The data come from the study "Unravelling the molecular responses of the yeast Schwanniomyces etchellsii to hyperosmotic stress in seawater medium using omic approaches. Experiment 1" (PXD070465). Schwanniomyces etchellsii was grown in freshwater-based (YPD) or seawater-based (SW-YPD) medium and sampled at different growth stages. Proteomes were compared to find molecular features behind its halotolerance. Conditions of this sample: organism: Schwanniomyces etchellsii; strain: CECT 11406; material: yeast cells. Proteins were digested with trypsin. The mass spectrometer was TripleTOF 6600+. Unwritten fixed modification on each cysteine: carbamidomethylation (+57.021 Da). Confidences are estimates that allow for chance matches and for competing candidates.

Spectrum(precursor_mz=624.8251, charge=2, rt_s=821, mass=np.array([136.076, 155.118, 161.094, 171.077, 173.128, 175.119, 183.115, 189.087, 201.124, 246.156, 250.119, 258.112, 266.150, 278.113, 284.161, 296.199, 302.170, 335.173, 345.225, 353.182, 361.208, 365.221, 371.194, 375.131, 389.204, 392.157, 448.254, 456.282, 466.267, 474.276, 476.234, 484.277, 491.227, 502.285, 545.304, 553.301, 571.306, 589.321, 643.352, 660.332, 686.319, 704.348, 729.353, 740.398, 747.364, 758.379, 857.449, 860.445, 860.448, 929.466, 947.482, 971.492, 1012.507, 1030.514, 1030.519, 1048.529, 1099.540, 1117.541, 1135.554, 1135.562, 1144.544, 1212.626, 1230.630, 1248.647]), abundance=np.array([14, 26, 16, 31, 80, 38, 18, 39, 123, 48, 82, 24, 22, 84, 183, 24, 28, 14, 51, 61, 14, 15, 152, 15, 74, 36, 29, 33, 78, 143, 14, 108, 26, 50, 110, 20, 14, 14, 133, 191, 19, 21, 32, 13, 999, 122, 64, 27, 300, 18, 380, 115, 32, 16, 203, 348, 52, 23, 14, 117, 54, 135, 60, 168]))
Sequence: LSTSISDAEVAR
Probability: 99%
Molecular formula: C51H89N15O21
Intensity explained: 68%
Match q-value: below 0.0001
Matched peaks: y(1) 175.119, y(2) 246.156, y(3) 345.225, y(5) 545.304, y(6) 660.332, y(7) 747.364, y(8) 860.448, y(9) 947.482, y(10) 1048.529, y(11) 1135.562, b(2) 201.124, b(3) 302.170, b(4) 389.204, b(5) 502.285, b(6) 589.321, b(7) 704.348, y(7)-H2O 729.353, y(9)-H2O 929.466, y(10)-H2O 1030.514, y(11)-H2O 1117.541, b(2)-H2O 183.115, b(3)-H2O 284.161, b(4)-H2O 371.194, b(5)-H2O 484.277, b(6)-H2O 571.306, a(2) 173.128, a(4) 361.208, p 1248.647, internal ST-CO 161.094, internal ST-H2O 171.077, internal ST 189.087